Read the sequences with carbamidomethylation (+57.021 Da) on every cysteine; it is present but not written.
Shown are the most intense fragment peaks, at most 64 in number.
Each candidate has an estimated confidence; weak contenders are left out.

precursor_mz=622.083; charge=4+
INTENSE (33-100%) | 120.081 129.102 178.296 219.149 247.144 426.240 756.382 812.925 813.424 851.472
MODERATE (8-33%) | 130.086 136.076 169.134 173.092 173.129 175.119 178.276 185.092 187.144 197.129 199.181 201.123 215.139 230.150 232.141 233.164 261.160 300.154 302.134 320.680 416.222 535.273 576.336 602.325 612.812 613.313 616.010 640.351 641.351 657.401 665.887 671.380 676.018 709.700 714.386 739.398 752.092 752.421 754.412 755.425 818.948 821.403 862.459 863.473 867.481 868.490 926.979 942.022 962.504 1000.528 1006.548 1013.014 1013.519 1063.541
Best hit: VFLTTAEVISQQVSDKHLQEGR
P(correct): 99%
Modified residues: none
Elemental formula: C108H177N31O36
Explained intensity: 41%
Protein match: NADP-dependent malic enzyme (Me1, P06801)
Position in protein: 477-498
Organism: Mus musculus
Measured neutral mass: 2484.303 Da
Fragment annotation: F immonium 120.081, y1+ 175.119, a2+ 219.149, y2+ 232.141, b2+ 247.144, int AEV 300.154, int TAE 302.134, y9++ 535.273, y5+ 602.325, y13++ 756.382, y14++ 812.925, y14++ isotope 813.424, y15++ 862.459, y7+ 867.481, y7+ isotope 868.490, y16++ 926.979, y17++ 962.504, y18++ 1013.014, y18++ isotope 1013.519, y19++ 1063.541

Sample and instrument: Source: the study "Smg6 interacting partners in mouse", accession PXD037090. The origin of the sample is Mus musculus. The protease used was trypsin. Instrument = LTQ Orbitrap Elite; fragmentation = HCD.